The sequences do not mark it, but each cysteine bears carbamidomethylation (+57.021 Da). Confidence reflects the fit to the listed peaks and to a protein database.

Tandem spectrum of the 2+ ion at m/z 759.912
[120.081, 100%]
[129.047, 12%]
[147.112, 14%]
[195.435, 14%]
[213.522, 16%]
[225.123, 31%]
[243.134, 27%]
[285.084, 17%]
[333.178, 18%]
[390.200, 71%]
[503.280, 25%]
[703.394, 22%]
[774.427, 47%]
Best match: (+42.01)-SLFNQIASLLGGEK
Probability correct: 99%
Modified residues: acetylation on the N-terminus
Calculated monoisotopic mass: 1517.8090 Da
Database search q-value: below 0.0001
From protein: DUF937 domain-containing protein (PMI3531, B4EWC4)
Residues: 2-15
Order taken from the database: S1-L2, N4-I6, S8-L9, L10-G11, G12-E13
Explained peaks:
[120.081, 100%] = imm F
[129.047, 12%] = unknown
[147.112, 14%] = y1
[195.435, 14%] = unknown
[213.522, 16%] = unknown
[225.123, 31%] = b2-H2O
[243.134, 27%] = b2
[285.084, 17%] = unknown
[333.178, 18%] = y3
[390.200, 71%] = b3
[503.280, 25%] = y5
[703.394, 22%] = y7
[774.427, 47%] = y8

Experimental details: Species in the dataset: Candida albicans and Proteus mirabilis HI4320. The protein sample was treated with trypsin for digestion. Instrument for these spectra: Q Exactive HF.